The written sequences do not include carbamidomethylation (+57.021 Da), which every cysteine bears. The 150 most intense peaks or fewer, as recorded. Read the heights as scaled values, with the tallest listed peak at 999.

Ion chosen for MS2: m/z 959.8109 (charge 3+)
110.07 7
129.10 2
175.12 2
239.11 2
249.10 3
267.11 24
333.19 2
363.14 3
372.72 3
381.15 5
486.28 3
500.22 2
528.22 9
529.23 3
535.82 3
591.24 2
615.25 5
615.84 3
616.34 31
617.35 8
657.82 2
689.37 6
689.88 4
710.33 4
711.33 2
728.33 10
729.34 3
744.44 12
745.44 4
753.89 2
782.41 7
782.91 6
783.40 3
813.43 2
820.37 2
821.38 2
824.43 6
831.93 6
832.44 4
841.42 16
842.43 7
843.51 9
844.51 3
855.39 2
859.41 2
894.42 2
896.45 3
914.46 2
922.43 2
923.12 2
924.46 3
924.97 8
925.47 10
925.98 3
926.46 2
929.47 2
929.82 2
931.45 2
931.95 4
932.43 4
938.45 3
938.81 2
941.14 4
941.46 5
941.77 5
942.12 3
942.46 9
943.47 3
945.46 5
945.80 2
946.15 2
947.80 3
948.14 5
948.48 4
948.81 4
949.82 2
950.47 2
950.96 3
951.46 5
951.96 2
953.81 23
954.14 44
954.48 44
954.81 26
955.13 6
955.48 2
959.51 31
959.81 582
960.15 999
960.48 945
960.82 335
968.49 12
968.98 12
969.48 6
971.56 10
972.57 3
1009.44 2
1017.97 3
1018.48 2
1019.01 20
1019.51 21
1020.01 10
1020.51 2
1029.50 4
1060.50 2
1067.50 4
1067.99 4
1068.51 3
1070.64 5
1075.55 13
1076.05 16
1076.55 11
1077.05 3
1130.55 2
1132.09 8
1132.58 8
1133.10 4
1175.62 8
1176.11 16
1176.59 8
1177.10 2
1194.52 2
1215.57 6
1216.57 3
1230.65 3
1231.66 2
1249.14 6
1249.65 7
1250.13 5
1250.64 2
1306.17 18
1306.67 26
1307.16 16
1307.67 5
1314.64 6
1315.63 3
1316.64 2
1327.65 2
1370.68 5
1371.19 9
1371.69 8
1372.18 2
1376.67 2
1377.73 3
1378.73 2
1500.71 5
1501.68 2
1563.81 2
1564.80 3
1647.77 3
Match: HENFSLLTSGEVGEFCVQVKPSVASR - 99%
Mods: only the fixed ones
Theoretical neutral mass: 2876.4127 Da
Share of listed intensity explained: 93%
Bond coverage: 22 of 25
Precursor neutral mass: 2876.411 Da
Stretches of unproven order: P21-V23, A24-S25
Fragment assignments:
- 175.12: y1
- 333.19: y3
- 616.34: y6
- 744.44: y7
- 372.72: y7 2+
- 843.51: y8
- 971.56: y9
- 486.28: y9 2+
- 1070.64: y10
- 535.82: y10 2+
- 1230.65: y11
- 615.84: y11 2+
- 1377.73: y12
- 689.37: y12 2+
- 753.89: y13 2+
- 1563.81: y14
- 782.41: y14 2+
- 831.93: y15 2+
- 896.45: y16 2+
- 924.97: y17 2+
- 968.49: y18 2+
- 1019.01: y19 2+
- 1075.55: y20 2+
- 1132.09: y21 2+
- 1175.62: y22 2+
- 1249.14: y23 2+
- 1306.17: y24 2+
- 1370.68: y25 2+
- 267.11: b2
- 381.15: b3
- 528.22: b4
- 615.25: b5
- 728.33: b6
- 841.42: b7
- 942.46: b8
- 1029.50: b9
- 1215.57: b11
- 1314.64: b12
- 657.82: b12 2+
- 1500.71: b14
- 1647.77: b15
- 1017.97: b18 2+
- 1067.50: b19 2+
- 249.10: b2-H2O
- 363.14: b3-H2O
- 710.33: b6-H2O
- 924.46: b8-H2O
- 1009.44: b18-NH3 2+
- 239.11: a2
- 500.22: a4
- 813.43: a7
- 953.81: p-H2O 3+
- 954.14: p-NH3 3+
- 959.81: p 3+
- 110.07: immonium H
- 529.23: b4 M+1
- 617.35: y6 M+1
- 689.88: y12 2+ M+1
- 711.33: b6-H2O M+1
- 729.34: b6 M+1
- 745.44: y7 M+1
- 782.91: y14 2+ M+1
- 842.43: b7 M+1
- 844.51: y8 M+1
- 925.47: y17 2+ M+1
- 925.98: y17 2+ M+2
- 943.47: b8 M+1
- 954.48: p-NH3 3+ M+1
- 954.81: p-NH3 3+ M+2
- 960.15: p 3+ M+1
- 960.48: p 3+ M+2
- 960.82: p 3+ M+3
- 972.57: y9 M+1
- 1018.48: b18 2+ M+1
- 1019.51: y19 2+ M+1
- 1020.01: y19 2+ M+2
- 1020.51: y19 2+ M+3
- 1076.05: y20 2+ M+1
- 1076.55: y20 2+ M+2
- 1077.05: y20 2+ M+3
- 1216.57: b11 M+1
- 1231.66: y11 M+1
- 1249.65: y23 2+ M+1
- 1306.67: y24 2+ M+1
- 1307.16: y24 2+ M+2
- 1307.67: y24 2+ M+3
- 1378.73: y12 M+1
- 1564.80: y14 M+1

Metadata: Recorded for this sample: run type: standard. MS/MS fragmentation: HCD. Sample: chemically synthesised peptides.